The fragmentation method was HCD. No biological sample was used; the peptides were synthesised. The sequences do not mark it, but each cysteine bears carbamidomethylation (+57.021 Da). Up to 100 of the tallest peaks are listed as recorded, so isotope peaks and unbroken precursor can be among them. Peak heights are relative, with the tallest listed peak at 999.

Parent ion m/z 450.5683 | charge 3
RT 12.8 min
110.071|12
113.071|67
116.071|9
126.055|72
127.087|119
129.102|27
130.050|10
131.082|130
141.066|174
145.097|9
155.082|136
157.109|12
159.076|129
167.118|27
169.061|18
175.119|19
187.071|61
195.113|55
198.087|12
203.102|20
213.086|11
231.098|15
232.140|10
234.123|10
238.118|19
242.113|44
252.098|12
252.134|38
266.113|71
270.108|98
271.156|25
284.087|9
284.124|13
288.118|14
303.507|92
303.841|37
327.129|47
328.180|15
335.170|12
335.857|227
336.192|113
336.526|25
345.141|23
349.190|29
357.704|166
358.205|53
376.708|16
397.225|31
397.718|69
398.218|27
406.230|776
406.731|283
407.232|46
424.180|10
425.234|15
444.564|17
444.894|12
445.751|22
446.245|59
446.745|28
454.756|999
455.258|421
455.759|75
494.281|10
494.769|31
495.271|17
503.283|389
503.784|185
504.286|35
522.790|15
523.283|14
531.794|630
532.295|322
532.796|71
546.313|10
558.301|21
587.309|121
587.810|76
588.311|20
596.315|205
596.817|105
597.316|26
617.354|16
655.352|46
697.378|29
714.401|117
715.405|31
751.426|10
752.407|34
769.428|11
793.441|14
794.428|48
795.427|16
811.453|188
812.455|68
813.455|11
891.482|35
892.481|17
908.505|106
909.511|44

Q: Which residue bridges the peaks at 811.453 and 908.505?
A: Subtraction gives 97.052, which matches the residue mass of proline (P) (97.053).

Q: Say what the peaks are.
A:
m/z 175.119: y1 +R
m/z 232.140: y2 +G
m/z 546.313: y5 +ASR
m/z 617.354: y6 +A
m/z 714.401: y7 +P
m/z 357.704: y7 2+
m/z 811.453: y8 +P
m/z 406.230: y8 2+
m/z 908.505: y9 +P
m/z 454.756: y9 2+
m/z 503.283: y10 2+ +P
m/z 531.794: y11 2+ +G
m/z 596.315: y12 2+ +E
m/z 159.076: b2 +GT
m/z 288.118: b3 +E
m/z 345.141: b4 +G
m/z 157.109: y1-H2O
m/z 697.378: y7-NH3
m/z 349.190: y7-NH3 2+
m/z 793.441: y8-H2O
m/z 794.428: y8-NH3
m/z 397.225: y8-H2O 2+
m/z 397.718: y8-NH3 2+
m/z 891.482: y9-NH3
m/z 445.751: y9-H2O 2+
m/z 446.245: y9-NH3 2+
m/z 494.281: y10-H2O 2+
m/z 494.769: y10-NH3 2+
m/z 522.790: y11-H2O 2+
m/z 523.283: y11-NH3 2+
m/z 587.309: y12-H2O 2+
m/z 141.066: b2-H2O
m/z 270.108: b3-H2O
m/z 327.129: b4-H2O
m/z 424.180: b5-H2O
m/z 131.082: a2
m/z 444.564: precursor-H2O 3+
m/z 127.087: int. GP-CO
m/z 155.082: int. GP
m/z 167.118: int. PP-CO
m/z 169.061: int. EG-H2O
m/z 187.071: int. EG
m/z 195.113: int. PP
m/z 203.102: int. TE-CO
m/z 213.086: int. TE-H2O
m/z 231.098: int. TE
m/z 252.134: int. GPP
m/z 266.113: int. EGP-H2O
m/z 284.124: int. EGP
m/z 358.205: y7 2+ isotope
m/z 398.218: y8-NH3 2+ isotope
m/z 406.731: y8 2+ isotope
m/z 407.232: y8 2+ 2nd isotope
m/z 444.894: precursor-H2O 3+ isotope
m/z 446.745: y9-NH3 2+ isotope
m/z 455.258: y9 2+ isotope
m/z 455.759: y9 2+ 2nd isotope
m/z 495.271: y10-NH3 2+ isotope
m/z 503.784: y10 2+ isotope
m/z 504.286: y10 2+ 2nd isotope
m/z 532.295: y11 2+ isotope
m/z 532.796: y11 2+ 2nd isotope
m/z 587.810: y12-H2O 2+ isotope
m/z 588.311: y12-H2O 2+ 2nd isotope
m/z 596.817: y12 2+ isotope
m/z 597.316: y12 2+ 2nd isotope
m/z 715.405: y7 isotope
m/z 795.427: y8-NH3 isotope
m/z 812.455: y8 isotope
m/z 813.455: y8 2nd isotope
m/z 892.481: y9-NH3 isotope
m/z 909.511: y9 isotope

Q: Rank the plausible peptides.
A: GTEGPPPPAASRGR [99%]

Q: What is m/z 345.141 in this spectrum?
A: At m/z 345.141 the ion is b4, which denotes the first 4 residues (GTEG), charge 1+.

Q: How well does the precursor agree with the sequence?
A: Computed m/z 450.5689, giving -1.3 ppm error.

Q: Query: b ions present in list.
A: b2, b3 and b4.